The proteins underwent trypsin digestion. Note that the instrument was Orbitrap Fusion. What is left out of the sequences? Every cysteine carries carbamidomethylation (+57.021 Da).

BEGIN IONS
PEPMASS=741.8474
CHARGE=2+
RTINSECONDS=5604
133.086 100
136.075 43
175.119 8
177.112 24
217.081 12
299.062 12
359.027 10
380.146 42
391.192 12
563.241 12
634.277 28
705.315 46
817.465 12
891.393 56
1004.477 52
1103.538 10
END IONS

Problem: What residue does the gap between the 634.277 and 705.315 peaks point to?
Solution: Between the peaks lies a gap of 71.038, matching alanine (A), for which the residue mass is 71.037.

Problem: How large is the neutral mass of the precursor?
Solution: In daltons, 1481.680, from (m/z − 1.00728) × 2.

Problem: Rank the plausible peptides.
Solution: TDYVLWAAGDESR (confidence 99%)

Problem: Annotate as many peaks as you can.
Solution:
891.393 → y8
1004.477 → y9
705.315 → y7
136.075 → immonium Y
380.146 → b3
634.277 → y6
563.241 → y5
217.081 → b2
391.192 → y3
1103.538 → y10
175.119 → y1

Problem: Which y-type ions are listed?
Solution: y1, y3, y5, y6, y7, y8, y9 and y10.